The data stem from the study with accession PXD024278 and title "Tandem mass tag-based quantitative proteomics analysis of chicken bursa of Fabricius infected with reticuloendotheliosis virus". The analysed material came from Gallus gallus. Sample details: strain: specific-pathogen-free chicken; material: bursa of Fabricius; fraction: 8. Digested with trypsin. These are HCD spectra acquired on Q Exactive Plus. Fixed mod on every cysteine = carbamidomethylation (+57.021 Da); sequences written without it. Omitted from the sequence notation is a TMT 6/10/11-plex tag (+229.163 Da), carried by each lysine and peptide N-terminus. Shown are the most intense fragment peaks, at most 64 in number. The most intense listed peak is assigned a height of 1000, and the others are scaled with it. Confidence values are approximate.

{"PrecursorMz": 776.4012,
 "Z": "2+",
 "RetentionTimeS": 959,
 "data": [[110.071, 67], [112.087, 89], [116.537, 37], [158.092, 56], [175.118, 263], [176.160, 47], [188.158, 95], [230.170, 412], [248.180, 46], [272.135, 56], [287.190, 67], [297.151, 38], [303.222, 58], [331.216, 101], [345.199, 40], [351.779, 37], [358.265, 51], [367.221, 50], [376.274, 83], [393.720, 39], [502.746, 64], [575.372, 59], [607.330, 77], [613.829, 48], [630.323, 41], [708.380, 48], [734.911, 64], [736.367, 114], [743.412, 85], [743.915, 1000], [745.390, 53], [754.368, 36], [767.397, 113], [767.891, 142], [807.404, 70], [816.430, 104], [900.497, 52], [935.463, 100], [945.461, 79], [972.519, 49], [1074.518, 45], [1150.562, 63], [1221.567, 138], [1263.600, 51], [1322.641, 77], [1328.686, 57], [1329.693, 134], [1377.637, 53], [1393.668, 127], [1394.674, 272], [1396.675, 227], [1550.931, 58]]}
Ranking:
1) TFQ(deam)EAQSQLNR, 0.99
PTMs: deamidation on Q3; Calculated monoisotopic mass: 1550.7892 Da; Mass error: -0.9 ppm; Cleavages seen: 8 of 10; Source protein: Talin-1 (TLN1, P54939); Residues: 1233-1243; Neutral mass: 1550.788 Da; Order taken from the database: S7-Q8, L9-N10
Matched peaks: 112.087 (imm R-NH3); 158.092 (y1-NH3+); 175.118 (y1+); 230.170 (tag ion); 272.135 (y2-NH3+); 303.222 (a1+); 331.216 (b1+); 607.330 (b3+); 736.367 (b4+); 745.390 (y6+); 767.397 (prec-H2O++); 767.891 (prec-NH3++); 807.404 (b5+); 816.430 (y7+); 935.463 (b6+); 945.461 (y8+); 1074.518 (y9+); 1150.562 (b8+); 1221.567 (y10+)